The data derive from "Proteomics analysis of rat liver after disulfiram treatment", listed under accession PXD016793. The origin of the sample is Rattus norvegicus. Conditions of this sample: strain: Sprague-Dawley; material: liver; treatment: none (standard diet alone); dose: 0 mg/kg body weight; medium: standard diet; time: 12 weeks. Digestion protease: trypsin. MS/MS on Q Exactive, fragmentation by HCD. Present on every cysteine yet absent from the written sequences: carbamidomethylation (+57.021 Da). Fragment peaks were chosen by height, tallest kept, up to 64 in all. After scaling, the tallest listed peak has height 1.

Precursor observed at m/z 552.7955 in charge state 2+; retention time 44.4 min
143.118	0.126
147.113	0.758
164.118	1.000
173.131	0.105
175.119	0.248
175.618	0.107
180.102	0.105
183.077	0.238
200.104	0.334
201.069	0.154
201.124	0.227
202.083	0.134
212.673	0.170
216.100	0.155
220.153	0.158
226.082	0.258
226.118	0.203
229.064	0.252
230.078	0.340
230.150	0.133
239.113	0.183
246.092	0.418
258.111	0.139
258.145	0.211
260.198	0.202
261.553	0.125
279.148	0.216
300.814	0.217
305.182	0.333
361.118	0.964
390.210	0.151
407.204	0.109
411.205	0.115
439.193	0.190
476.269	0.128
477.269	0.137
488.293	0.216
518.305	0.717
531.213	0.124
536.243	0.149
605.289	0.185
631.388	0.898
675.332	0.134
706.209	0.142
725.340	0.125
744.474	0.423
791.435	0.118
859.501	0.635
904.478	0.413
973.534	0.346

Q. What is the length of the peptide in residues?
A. A total of 9 residues.

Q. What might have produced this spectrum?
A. MNDLLTNRK (confident, 99%)

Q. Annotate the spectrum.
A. 147.113 is y1; 518.305 is y4; 631.388 is y5; 744.474 is y6; 859.501 is y7; 246.092 is b2; 361.118 is b3; 229.064 is b2-NH3

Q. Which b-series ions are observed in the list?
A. b2 and b3.